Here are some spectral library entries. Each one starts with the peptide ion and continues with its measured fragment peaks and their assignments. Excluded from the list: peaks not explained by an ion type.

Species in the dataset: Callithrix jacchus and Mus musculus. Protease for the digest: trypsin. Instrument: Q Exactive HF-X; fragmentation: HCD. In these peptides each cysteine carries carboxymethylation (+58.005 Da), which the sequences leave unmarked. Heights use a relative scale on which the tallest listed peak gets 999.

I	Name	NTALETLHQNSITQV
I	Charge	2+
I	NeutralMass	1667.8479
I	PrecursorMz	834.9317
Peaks
<p m="183.113" h="180"/> (SI-H2O internal);
<p m="188.103" h="240"/> (a2);
<p m="198.087" h="146"/> (b2-H2O);
<p m="199.071" h="62"/> (b2-NH3);
<p m="201.123" h="79"/> (SI internal);
<p m="212.102" h="122"/> (TQ-H2O internal);
<p m="216.098" h="975"/> (b2);
<p m="228.134" h="683"/> (y2-H2O);
<p m="229.118" h="531"/> (y2-NH3);
<p m="230.113" h="999"/> (TQ internal);
<p m="246.145" h="275"/> (y2);
<p m="259.140" h="118"/> (a3);
<p m="270.111" h="60"/> (b3-NH3);
<p m="287.135" h="452"/> (b3);
<p m="330.166" h="220"/> (y3-NH3);
<p m="347.192" h="351"/> (y3);
<p m="400.220" h="135"/> (b4);
<p m="596.293" h="80"/> (b11-H2O++);
<p m="880.455" h="141"/> (b8);
<p m="1008.510" h="135"/> (b9);
<p m="1122.557" h="146"/> (b10);
<p m="1191.582" h="193"/> (b11-H2O);
<p m="1209.587" h="220"/> (b11);
<p m="1304.658" h="217"/> (b12-H2O);
<p m="1322.677" h="114"/> (b12);
<p m="1405.694" h="124"/> (b13-H2O);
<p m="1423.703" h="61"/> (b13)
Confidence in the match: 0.99

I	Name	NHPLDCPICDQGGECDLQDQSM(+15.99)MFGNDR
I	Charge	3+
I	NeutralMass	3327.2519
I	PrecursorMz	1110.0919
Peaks
<p m="235.082" h="154"/> (b2-NH3);
<p m="244.092" h="174"/> (DQ internal);
<p m="252.109" h="396"/> (b2);
<p m="277.048" h="130"/> (DC internal);
<p m="290.146" h="181"/> (y2);
<p m="404.189" h="141"/> (y3);
<p m="405.107" h="89"/> (CDQ internal);
<p m="461.209" h="999"/> (y4);
<p m="487.186" h="143"/> (PLDC internal);
<p m="577.274" h="208"/> (b5);
<p m="608.277" h="608"/> (y5);
<p m="738.285" h="417"/> (b6);
<p m="739.311" h="574"/> (y6);
<p m="822.350" h="111"/> (y7-CH4SO);
<p m="886.352" h="213"/> (y7);
<p m="909.384" h="248"/> (y8-CH4SO);
<p m="948.421" h="519"/> (b8);
<p m="973.381" h="537"/> (y8);
<p m="1084.405" h="104"/> (y9-NH3);
<p m="1101.439" h="276"/> (y9);
<p m="1152.469" h="311"/> (y10-CH4SO);
<p m="1199.433" h="84"/> (y10-NH3);
<p m="1216.468" h="548"/> (y10);
<p m="1224.461" h="243"/> (b10);
<p m="1280.529" h="122"/> (y11-CH4SO);
<p m="1327.506" h="132"/> (y11-NH3);
<p m="1344.523" h="307"/> (y11);
<p m="1352.521" h="309"/> (b11);
<p m="1409.520" h="127"/> (b12);
<p m="1457.611" h="77"/> (y12);
<p m="1466.575" h="95"/> (b13);
<p m="1595.618" h="148"/> (b14);
<p m="1733.657" h="80"/> (y14);
<p m="1871.663" h="93"/> (b16);
<p m="1984.734" h="78"/> (b17)
Confidence in the match: 0.95